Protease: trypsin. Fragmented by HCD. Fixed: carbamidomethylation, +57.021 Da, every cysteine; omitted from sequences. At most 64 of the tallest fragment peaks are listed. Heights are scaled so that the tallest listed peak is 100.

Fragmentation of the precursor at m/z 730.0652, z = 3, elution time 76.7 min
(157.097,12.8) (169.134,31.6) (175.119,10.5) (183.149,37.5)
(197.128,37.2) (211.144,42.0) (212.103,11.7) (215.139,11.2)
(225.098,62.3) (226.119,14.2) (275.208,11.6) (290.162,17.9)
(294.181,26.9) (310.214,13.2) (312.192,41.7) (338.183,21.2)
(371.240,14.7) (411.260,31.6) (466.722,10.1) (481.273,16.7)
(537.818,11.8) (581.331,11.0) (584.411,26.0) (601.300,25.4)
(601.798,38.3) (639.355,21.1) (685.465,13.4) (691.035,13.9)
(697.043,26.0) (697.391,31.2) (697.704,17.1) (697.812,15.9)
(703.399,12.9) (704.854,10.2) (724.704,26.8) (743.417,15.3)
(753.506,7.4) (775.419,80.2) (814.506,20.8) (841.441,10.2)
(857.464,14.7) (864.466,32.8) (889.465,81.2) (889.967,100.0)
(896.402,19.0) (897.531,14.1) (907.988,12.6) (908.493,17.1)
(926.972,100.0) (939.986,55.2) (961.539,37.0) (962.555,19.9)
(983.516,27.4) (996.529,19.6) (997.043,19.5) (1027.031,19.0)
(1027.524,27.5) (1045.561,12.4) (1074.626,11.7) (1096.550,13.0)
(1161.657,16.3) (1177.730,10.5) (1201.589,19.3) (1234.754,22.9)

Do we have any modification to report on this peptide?
Yes. Modification(s): oxidation on M12.

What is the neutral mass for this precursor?
In daltons, 2187.174, from (m/z − 1.00728) × 3.

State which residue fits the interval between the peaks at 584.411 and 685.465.
gap=101.054; residue=threonine (T); residue mass=101.048

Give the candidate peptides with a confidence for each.
- VPITPMPQYSIM[Oxidation]ETPVLKK (almost certain, 99%)

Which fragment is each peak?
169.134: a2
197.128: b2
275.208: y2
294.181: int(PIT-H2O)
310.214: b3
312.192: int(PIT)
411.260: b4
481.273: y8 2+
537.818: y9 2+
581.331: y10 2+
584.411: y5
639.355: b6
685.465: y6
697.043: y18 3+
743.417: y13-CH4SO 2+
775.419: y13 2+
814.506: y7
857.464: y15-CH4SO 2+
864.466: b8
889.465: y15 2+
889.967: y15 2+ iso1
907.988: y16-CH4SO 2+
908.493: y16-CH4SO 2+ iso1
939.986: y16 2+
961.539: y8
996.529: y17 2+
1027.524: b9
1074.626: y9
1096.550: b10-H2O
1161.657: y10